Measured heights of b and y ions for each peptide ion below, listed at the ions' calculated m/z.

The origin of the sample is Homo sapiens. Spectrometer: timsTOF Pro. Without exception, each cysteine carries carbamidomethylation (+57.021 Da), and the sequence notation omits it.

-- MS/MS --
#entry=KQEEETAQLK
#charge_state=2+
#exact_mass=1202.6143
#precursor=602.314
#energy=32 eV
#Mass;Relative;Annotation
260.197;100;y2
388.255;48;y3
459.293;65;y4
745.336;28;b6
816.373;81;b7
944.432;99;b8
947.468;54;y8
1057.516;66;b9
1075.527;43;y9

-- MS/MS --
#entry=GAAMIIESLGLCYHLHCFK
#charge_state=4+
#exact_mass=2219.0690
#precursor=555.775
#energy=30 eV
#Mass;Relative;Annotation
331.143;85;b4
444.228;41;b5
454.212;75;y3
557.312;18;b6
582.758;46;y8^2
591.271;61;y4
667.810;96;y10^2
704.355;100;y5
758.868;8;b14^2
832.390;59;y13^2
841.414;41;y6
888.932;64;y14^2
1004.477;42;y7
1164.508;69;y8

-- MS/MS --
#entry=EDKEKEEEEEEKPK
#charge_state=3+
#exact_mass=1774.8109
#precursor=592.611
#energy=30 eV
#Mass;Relative;Annotation
444.719;74;y7^2
501.303;62;y4
573.762;99;y9^2
630.309;66;b5
630.346;64;y5
759.352;65;b6
759.388;24;y6
766.378;100;y12^2
766.834;99;b12^2
823.891;73;y13^2
888.395;44;b7
888.431;62;y7
1017.474;56;y8

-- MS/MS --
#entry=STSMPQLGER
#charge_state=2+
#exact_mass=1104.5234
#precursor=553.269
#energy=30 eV
#Mass;Relative;Annotation
276.119;36;b3
361.183;23;y3
474.267;41;y4
602.326;35;y5
699.378;100;y6
745.355;19;b7
830.419;29;y7
917.451;31;y8

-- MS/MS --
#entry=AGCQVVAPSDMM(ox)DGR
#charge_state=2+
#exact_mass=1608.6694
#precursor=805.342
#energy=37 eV
#Mass;Relative;Annotation
289.096;100;b3
417.155;33;b4
516.224;73;b5
615.292;33;b6
686.329;53;b7
924.355;96;y8
995.392;58;y9
1094.460;36;y10
1193.529;27;y11
1321.588;29;y12

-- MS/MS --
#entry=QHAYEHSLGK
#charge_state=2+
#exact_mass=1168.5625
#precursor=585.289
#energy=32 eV
#Mass;Relative;Annotation
337.162;100;b3
404.250;72;y4
541.309;72;y5
904.452;69;y8
1023.464;37;b9